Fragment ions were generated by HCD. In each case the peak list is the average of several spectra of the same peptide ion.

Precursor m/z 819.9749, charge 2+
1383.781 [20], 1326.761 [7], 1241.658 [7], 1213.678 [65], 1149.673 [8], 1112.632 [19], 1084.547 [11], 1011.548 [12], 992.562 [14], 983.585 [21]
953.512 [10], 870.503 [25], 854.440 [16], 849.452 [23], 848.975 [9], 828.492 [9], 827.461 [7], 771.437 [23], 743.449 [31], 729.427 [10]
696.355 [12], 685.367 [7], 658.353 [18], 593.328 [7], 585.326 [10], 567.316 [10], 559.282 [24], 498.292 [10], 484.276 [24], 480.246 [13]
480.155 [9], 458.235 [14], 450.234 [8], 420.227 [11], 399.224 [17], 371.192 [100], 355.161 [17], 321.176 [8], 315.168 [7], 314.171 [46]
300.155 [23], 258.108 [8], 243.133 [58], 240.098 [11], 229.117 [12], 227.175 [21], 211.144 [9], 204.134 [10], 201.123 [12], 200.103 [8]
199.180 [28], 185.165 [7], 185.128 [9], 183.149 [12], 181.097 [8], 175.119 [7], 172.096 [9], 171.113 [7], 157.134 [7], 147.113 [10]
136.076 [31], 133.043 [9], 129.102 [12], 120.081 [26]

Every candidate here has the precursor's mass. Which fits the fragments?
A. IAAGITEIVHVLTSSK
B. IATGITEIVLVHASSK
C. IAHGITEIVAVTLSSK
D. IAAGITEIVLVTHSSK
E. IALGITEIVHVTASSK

Answer: D (IAAGITEIVLVTHSSK). Series b and y, matched ions: 10 for A, 3 for B, 4 for C, 13 for D and 3 for E.

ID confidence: secure, 99%
Fragment annotation: y1-H2O 129.102 | y1 147.113 | a2 157.134 | b2 185.128 | int AAG 200.103 | y3 321.176 | y4 458.235 | y5 559.282 | y6 658.353 | y7 771.437 | y8 870.503 | y9 983.585 | y10 1112.632 | y11 1213.678 | y12 1326.761 | y13 1383.781